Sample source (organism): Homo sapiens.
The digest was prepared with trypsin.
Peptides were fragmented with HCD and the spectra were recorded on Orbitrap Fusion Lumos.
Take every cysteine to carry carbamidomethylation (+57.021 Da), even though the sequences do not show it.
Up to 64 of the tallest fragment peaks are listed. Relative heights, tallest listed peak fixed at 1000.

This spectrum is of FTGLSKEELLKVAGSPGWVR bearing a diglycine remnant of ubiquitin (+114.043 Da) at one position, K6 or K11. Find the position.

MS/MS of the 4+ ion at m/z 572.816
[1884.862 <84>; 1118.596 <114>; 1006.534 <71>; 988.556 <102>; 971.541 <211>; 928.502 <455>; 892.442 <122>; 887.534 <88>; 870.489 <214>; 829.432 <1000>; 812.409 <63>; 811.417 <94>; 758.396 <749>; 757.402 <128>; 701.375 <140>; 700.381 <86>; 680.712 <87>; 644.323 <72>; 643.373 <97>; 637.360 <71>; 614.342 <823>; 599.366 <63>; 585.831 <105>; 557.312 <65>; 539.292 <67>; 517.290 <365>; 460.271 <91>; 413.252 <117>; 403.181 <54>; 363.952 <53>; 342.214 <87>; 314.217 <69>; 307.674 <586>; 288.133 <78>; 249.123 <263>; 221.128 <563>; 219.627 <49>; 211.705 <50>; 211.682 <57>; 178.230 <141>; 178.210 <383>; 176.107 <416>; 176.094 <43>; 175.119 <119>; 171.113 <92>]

K11 fits y10^2 at 585.831, b8 at 892.442 and b10 at 1118.596; the alternative, K6, fails to. It sits on K11: FTGLSKEELLK[GG]VAGSPGWVR.

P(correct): 0.99
Annotation: 175.119 y1; 460.271 y3; 517.290 y4; 614.342 y5; 307.674 y5^2; 701.375 y6; 758.396 y7; 829.432 y8; 928.502 y9; 585.831 y10^2; 680.712 y18^3; 249.123 b2; 892.442 b8; 1118.596 b10; 811.417 y8-H2O; 812.409 y8-NH3; 288.133 b3-H2O; 221.128 a2; 171.113 int GL; 314.217 int K[GG]V-CO; 342.214 int K[GG]V; 413.252 int K[GG]VA